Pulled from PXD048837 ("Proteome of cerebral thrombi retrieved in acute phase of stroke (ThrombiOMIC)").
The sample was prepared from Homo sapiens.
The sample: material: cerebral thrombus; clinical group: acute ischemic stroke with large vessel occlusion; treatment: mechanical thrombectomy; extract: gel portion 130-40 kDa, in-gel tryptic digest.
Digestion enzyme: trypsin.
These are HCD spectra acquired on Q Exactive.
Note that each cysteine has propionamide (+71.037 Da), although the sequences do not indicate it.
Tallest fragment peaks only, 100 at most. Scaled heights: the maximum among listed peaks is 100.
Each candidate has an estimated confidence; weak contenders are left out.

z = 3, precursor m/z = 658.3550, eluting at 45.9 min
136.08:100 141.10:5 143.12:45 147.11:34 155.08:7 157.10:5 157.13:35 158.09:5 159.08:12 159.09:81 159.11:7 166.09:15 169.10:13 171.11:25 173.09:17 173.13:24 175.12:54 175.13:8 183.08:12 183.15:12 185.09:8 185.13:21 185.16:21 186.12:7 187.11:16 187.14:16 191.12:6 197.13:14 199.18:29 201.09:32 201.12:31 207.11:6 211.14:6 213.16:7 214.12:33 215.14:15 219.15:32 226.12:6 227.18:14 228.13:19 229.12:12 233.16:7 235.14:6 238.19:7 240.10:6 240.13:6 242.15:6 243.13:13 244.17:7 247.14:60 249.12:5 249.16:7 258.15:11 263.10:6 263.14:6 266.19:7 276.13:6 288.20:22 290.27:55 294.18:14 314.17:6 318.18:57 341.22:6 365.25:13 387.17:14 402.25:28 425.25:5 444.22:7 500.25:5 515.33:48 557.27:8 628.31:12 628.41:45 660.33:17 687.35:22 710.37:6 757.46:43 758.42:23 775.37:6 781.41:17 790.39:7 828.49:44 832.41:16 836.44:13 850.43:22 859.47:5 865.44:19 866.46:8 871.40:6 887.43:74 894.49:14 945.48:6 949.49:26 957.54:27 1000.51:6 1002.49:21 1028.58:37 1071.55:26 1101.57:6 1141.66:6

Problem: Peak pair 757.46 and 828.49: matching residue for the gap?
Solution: That is a gap of 71.03, so it matches alanine (A) (residue mass 71.04).

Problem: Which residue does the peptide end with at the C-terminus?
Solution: Arginine, written R.

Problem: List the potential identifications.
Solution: AVWAEAGFLAEAELLNLR
Match confidence: 98%

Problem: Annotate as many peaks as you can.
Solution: 159.09: imm(W), 318.18: int. GFL, 175.12: y1+, 515.33: y4+, 628.41: y5+, 143.12: a2+, 828.49: y7+, 757.46: y6+, 1028.58: y9+, 402.25: y3+, 957.54: y8+, 171.11: b2+, 288.20: y2+, 832.41: b8+, 387.17: int. WAE, 628.31: b6+, 557.27: b5+, 1141.66: y10+, 341.22: int. LLN, 314.17: int. LAE, 276.13: int. AGF, 945.48: b9+, 158.09: y1-NH3+

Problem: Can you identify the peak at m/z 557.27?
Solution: At m/z 557.27: b5+, corresponding to the first 5 residues (AVWAE), charge 1+.

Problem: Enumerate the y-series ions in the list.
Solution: y1, y2, y3, y4, y5, y6, y7, y8, y9 and y10.

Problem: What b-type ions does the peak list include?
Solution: b2, b5, b6, b8 and b9.

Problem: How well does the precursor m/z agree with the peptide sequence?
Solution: From the calculated m/z, 658.3545, an error of +0.7 ppm follows.